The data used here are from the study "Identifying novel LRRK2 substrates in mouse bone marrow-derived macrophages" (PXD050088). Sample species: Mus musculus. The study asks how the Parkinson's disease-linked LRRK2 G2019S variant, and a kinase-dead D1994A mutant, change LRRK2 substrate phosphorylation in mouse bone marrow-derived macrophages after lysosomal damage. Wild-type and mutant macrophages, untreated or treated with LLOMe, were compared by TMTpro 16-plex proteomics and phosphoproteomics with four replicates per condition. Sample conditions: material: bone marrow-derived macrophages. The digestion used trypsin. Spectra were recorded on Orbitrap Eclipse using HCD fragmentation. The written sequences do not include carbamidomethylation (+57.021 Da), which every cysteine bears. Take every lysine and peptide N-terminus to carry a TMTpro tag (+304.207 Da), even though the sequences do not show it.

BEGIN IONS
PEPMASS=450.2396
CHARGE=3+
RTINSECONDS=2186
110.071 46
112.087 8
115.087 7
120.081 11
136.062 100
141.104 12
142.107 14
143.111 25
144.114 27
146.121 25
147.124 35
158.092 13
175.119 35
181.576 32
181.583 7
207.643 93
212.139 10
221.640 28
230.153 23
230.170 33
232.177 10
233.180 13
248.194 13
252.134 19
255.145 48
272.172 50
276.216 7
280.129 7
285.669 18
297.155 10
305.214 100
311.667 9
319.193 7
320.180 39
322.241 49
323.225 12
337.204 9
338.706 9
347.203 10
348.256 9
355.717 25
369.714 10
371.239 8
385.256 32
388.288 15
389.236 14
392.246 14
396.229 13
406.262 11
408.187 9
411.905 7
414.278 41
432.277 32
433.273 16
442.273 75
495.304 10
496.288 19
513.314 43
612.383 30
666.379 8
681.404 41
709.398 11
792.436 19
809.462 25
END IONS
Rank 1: HQS(+79.97)VQLPR
Conf.: near certain, 99%
PTMs: phosphorylation on S3; Chemical formula: C49[13C]7H95N16[15N]2O18P; Calculated monoisotopic mass: 1347.6985 Da; Mass error: -1.1 ppm; From protein: Polypyrimidine tract-binding protein 1 (Ptbp1, P17225); Measured neutral mass: 1347.697 Da
Fragment assignments:
175.119: y1
272.172: y2
385.256: y3
513.314: y4
612.383: y5
442.273: b1
221.640: b1²⁺
285.669: b2²⁺
158.092: y1-NH3
255.145: y2-NH3
495.304: y4-H2O
496.288: y4-NH3
681.404: y6-H3PO4
809.462: y7-H3PO4
320.180: b3-H3PO4²⁺
369.714: b4-H3PO4²⁺
414.278: a1
110.071: H immonium
112.087: R-NH3 immonium
305.214: cleaved tag